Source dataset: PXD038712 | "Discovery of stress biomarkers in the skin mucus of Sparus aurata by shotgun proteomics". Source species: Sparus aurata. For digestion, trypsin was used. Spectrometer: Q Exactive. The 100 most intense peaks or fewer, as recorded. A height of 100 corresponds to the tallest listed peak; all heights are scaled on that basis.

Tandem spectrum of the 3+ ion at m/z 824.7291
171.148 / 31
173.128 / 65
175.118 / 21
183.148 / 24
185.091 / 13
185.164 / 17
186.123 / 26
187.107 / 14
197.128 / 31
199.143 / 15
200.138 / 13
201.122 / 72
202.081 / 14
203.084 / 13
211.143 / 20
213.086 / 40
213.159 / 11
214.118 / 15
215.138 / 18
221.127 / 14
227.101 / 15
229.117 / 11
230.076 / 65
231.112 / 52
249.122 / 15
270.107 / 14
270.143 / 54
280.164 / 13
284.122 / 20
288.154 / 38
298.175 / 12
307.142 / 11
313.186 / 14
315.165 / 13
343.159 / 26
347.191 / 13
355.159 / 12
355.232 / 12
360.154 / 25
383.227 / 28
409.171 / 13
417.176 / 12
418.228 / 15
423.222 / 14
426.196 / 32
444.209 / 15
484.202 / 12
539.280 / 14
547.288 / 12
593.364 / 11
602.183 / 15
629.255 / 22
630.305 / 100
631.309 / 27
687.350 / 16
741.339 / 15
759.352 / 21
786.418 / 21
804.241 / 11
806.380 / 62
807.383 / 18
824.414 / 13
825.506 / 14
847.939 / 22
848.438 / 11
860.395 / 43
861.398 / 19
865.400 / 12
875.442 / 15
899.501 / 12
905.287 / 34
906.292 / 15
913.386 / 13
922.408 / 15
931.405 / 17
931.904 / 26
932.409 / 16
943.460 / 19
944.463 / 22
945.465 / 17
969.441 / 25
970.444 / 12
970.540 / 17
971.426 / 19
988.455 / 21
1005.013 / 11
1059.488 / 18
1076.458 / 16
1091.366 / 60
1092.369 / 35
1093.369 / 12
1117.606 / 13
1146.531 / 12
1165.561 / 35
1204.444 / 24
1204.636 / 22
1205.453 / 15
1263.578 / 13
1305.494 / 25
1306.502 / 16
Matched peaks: 347.191 y3 +AEK, 418.228 y4 +A, 630.305 y6 +PD, 759.352 y7 +E, 860.395 y8 +T, 988.455 y9 +Q, 1059.488 y10 +A, 1146.531 y11 +S, 931.405 y18++, 201.122 b2 +TV, 288.154 b3 +S, 307.142 y6-NH3++, 741.339 y7-H2O, 971.426 y9-NH3, 922.408 y18-H2O++, 270.143 b3-H2O, 383.227 b4-H2O, 593.364 b6-H2O, 173.128 a2, 270.107 internal-GPD, 280.164 internal-SLP-H2O, 284.122 internal-PDA, 298.175 internal-SLP, 355.159 internal-PDAA, 360.154 internal-PDF, 417.176 internal-PDFG, 423.222 internal-PLPD, 484.202 internal-PDAAE, 629.255 internal-PDFGPD, 631.309 y6 13C, 861.398 y8 13C, 931.904 y18++ 13C, 932.409 y18++ 13C2
Ranking:
1. TVSLPLPDFGPDSSAQTEPDAAEK	99%
PTMs: none; Formula: C107H166N26O41; Mass error: -2.0 ppm; Intensity explained: 38%; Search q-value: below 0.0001; From protein: tRNA (adenine(58)-N(1))-methyltransferase catalytic subunit TRMT61A (TRMT61A, A0A671XBG7); Residues: 242-265; Organism: Sparus aurata